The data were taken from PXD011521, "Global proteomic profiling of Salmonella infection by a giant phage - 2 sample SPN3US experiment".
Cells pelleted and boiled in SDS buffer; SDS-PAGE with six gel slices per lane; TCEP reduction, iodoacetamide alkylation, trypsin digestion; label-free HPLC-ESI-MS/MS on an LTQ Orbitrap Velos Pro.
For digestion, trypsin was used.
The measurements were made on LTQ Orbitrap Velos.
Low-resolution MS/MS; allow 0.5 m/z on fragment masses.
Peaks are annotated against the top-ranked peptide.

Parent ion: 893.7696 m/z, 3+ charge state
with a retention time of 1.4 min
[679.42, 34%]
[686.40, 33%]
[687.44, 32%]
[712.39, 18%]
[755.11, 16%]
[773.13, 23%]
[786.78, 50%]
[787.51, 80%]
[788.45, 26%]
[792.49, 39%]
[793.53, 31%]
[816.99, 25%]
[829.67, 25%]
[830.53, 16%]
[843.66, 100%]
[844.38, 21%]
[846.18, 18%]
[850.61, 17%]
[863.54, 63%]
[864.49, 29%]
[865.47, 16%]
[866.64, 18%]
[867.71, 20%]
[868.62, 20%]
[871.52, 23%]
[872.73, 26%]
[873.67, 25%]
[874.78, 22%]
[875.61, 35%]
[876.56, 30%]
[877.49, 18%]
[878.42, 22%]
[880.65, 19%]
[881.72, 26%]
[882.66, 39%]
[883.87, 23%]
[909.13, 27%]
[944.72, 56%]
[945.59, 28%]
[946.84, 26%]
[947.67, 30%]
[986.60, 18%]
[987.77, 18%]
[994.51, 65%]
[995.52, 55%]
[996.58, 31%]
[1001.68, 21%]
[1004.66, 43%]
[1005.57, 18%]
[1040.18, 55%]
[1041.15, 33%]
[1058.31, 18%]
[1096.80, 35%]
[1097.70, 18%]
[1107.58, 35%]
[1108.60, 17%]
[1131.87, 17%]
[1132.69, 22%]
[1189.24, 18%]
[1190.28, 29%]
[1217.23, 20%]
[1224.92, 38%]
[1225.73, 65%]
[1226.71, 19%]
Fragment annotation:
ion	m/z
y6	679.42
b14^2	786.78
y7	792.49
b15^2	843.66
y8	863.54
y8 iso1	864.49
b16^2	909.13
b17^2	944.72
y9	994.51
y17^2	1004.66
y18^2	1040.18
b19^2	1058.31
y19^2	1096.80
y10	1107.58
y10 iso1	1108.60
b21^2	1189.24
b22^2 or y22^2	1224.92
Match: MVADALADFSREEHLMALNYVAGR (near certain)
PTMs: none
Formula: C116H183N33O36S2
Calculated monoisotopic mass: 2678.2945 Da
Bond coverage: 10 of 23
Order not fixed by the main ion series: M1-A5, D8-H14, Y20-V21, A22-R24